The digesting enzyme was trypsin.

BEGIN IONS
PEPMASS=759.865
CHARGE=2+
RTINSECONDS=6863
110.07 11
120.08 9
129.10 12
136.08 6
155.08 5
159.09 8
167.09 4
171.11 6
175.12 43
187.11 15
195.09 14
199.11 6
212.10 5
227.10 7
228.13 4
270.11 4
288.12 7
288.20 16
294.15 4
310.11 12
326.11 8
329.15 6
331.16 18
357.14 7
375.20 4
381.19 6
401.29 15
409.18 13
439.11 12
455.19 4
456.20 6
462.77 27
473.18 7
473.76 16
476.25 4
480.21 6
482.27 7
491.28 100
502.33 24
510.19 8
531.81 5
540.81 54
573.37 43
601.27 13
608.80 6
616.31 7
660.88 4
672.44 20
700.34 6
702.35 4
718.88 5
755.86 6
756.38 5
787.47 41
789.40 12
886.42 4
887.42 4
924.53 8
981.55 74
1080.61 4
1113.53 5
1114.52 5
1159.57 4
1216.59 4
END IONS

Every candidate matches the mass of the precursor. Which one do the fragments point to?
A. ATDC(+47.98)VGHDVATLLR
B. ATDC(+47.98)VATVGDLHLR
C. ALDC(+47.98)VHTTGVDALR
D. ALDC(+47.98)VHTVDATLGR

Best fit: A
Matches among the b and y ions: 16 for A, 9 for B, 2 for C and 1 for D.

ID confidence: high, 90%
Peaks accounted for:
* 110.07 = imm H
* 155.08 = b(2)-H2O
* 167.09 = GH-CO internal
* 171.11 = VA internal
* 175.12 = y(1)
* 195.09 = GH internal
* 270.11 = b(3)-H2O
* 288.12 = b(3)
* 288.20 = y(2)
* 294.15 = VGH internal
* 310.11 = GHD internal
* 401.29 = y(3)
* 409.18 = VGHD internal
* 439.11 = b(4)
* 462.77 = y(8)^2
* 482.27 = y(9)-H2O^2
* 491.28 = y(9)^2
* 502.33 = y(4)
* 531.81 = y(10)-H2O^2
* 540.81 = y(10)^2
* 573.37 = y(5)
* 616.31 = y(11)^2
* 672.44 = y(6)
* 787.47 = y(7)
* 924.53 = y(8)
* 981.55 = y(9)
* 1080.61 = y(10)